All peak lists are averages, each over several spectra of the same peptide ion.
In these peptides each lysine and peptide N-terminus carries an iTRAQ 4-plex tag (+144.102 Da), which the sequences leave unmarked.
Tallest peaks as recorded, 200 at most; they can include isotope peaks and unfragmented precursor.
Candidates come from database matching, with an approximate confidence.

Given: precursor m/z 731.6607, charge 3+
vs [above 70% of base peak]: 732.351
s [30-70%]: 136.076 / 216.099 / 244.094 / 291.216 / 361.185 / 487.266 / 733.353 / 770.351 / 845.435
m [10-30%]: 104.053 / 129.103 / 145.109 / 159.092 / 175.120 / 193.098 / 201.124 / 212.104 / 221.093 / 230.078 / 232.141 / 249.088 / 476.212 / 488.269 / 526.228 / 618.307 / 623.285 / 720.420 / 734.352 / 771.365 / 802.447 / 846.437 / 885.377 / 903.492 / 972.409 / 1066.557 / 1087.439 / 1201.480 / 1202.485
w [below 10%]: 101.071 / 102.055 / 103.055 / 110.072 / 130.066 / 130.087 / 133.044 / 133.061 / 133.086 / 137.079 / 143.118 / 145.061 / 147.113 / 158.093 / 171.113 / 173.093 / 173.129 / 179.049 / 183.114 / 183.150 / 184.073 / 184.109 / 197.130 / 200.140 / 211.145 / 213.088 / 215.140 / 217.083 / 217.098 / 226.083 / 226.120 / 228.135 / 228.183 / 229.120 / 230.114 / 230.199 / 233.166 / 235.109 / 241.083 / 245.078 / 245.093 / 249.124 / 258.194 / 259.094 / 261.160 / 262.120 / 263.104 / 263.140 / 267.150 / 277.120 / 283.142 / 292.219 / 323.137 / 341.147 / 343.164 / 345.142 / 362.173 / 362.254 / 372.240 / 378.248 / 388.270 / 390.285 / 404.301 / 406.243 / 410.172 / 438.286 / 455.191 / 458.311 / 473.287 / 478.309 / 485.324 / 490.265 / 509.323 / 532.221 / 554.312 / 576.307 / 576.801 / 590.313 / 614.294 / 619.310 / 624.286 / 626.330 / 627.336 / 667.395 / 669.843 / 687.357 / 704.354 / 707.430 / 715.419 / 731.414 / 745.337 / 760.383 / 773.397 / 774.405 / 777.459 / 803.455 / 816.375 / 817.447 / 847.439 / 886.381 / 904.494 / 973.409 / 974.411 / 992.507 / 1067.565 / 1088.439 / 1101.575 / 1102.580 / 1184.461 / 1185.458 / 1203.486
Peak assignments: 102.055 = E immonium, 104.053 = M immonium, 145.109 = tag ion, 158.093 = y1-NH3, 175.120 = y1, 230.199 = a1, 232.141 = y2, 258.194 = b1, 361.185 = y3, 372.240 = b2, 410.172 = int. DFF, 476.212 = y4, 487.266 = b3, 488.269 = b3 13C, 590.313 = a4, 618.307 = b4, 619.310 = b4 13C, 623.285 = y5, 624.286 = y5 13C, 770.351 = y6, 771.365 = y6 13C, 817.447 = a6, 845.435 = b6, 846.437 = b6 13C, 847.439 = b6 13C2, 885.377 = y7, 886.381 = y7 13C, 972.409 = y8, 973.409 = y8 13C, 974.411 = y8 13C2, 992.507 = b7, 1087.439 = y9, 1088.439 = y9 13C, 1184.461 = y10-NH3, 1185.458 = y10-NH3 13C, 1201.480 = y10, 1202.485 = y10 13C, 1203.486 = y10 13C2
Rank 1: INDMNLFNDSDFFDEGR, probability 99%
Mods: only the fixed ones
Calculated monoisotopic mass: 2191.9602 Da
Share of listed intensity explained: 35%
Order taken from the database: N5-L6

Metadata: In terms of species, the sample is from Plasmodium falciparum. The technique used to fragment the peptides was HCD.